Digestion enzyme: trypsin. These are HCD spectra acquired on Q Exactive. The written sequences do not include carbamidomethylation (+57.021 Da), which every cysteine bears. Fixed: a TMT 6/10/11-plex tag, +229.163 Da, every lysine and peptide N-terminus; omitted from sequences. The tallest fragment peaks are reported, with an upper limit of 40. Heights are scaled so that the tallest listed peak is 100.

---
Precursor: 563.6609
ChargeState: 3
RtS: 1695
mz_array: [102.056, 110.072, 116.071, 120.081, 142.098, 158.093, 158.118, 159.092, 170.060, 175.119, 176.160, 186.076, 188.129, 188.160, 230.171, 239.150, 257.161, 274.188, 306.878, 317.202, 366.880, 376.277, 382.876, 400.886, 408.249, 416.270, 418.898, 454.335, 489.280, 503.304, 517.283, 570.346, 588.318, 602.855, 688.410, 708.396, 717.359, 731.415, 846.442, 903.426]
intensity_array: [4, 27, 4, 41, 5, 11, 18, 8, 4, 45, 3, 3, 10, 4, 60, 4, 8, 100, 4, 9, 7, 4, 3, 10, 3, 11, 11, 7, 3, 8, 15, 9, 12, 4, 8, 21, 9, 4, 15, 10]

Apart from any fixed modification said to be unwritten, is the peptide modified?
No, none to report.

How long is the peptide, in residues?
Number of residues: 11.

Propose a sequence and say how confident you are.
SVSVEDKPDVR (99%)

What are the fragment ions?
102.056	immonium E
158.093	y1-NH3
175.119	y1
230.171	intact tag
257.161	y2-NH3
274.188	y2
317.202	b1
416.270	b2
503.304	b3
570.346	int(DKP)
708.396	b9 2+
731.415	b5
846.442	b6

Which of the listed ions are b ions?
b1, b2, b3, b5, b6 and b9.

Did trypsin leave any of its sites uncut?
Missed sites: 0.

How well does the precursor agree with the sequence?
theoretical_mz=563.6576; error=+5.8 ppm.